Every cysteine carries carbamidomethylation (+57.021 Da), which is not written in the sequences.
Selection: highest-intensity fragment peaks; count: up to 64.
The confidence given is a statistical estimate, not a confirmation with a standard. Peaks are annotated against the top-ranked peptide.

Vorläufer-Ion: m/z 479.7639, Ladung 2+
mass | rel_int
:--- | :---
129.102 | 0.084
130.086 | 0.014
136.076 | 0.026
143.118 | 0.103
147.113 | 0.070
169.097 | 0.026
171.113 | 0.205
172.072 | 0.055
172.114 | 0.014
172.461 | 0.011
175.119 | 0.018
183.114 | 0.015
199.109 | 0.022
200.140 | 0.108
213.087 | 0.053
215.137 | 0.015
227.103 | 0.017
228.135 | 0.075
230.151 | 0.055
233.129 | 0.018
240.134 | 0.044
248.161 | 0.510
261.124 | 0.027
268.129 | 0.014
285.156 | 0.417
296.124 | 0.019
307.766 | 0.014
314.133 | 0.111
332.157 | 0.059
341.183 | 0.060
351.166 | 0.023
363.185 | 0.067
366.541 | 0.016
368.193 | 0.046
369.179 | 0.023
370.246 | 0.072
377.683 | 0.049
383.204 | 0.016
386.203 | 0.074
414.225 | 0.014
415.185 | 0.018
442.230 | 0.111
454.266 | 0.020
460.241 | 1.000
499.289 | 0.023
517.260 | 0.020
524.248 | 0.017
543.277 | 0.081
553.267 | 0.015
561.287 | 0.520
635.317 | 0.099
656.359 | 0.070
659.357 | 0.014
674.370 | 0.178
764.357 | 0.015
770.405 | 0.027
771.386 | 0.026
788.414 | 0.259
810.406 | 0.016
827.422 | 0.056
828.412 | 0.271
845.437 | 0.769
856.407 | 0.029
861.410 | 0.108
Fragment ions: 147.113 is y(1) +K, 248.161 is y(2) +T, 363.185 is y(3) +D, 460.241 is y(4) +P, 561.287 is y(5) +T, 674.370 is y(6) +L, 788.414 is y(7) +N, 845.437 is y(8) +G, 171.113 is b(2) +LG, 285.156 is b(3) +N, 499.289 is b(5) +LT, 129.102 is y(1)-H2O, 130.086 is y(1)-NH3, 230.151 is y(2)-H2O, 442.230 is y(4)-H2O, 543.277 is y(5)-H2O, 656.359 is y(6)-H2O, 770.405 is y(7)-H2O, 771.386 is y(7)-NH3, 386.203 is y(7)-NH3²⁺, 827.422 is y(8)-H2O, 828.412 is y(8)-NH3, 268.129 is b(3)-NH3, 143.118 is a(2), 172.072 is int. GN, 199.109 is int. TP, 200.140 is int. NL-CO, 213.087 is int. PD, 215.137 is int. LT, 228.135 is int. NL, 296.124 is int. TPD-H2O, 314.133 is int. TPD, 415.185 is int. TPDT
Proposed sequence: LGNLTPDTK (0.99)
Modified residues: none | Elemental formula: C41H71N11O15 | Monoisotopic mass: 957.5131 Da | Precursor mass error: +0.1 ppm | Matched intensity: 85% | Bond coverage: 8 of 8 | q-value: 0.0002 | Residues the ladder does not order: none

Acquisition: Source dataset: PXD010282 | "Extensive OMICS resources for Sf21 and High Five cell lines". Organisms in this study: Spodoptera frugiperda and Trichoplusia ni. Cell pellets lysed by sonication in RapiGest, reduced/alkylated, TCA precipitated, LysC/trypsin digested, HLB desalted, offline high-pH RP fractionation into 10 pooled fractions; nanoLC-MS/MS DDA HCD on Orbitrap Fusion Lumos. Sample conditions: strain: High Five; material: cells; extract: tryptic peptides, high pH reversed-phase prefractionated; method: MaxQuant Andromeda peak list, HCD FTMS. Cleavage enzyme: trypsin. Note that fragments of known charge are reported as if singly charged.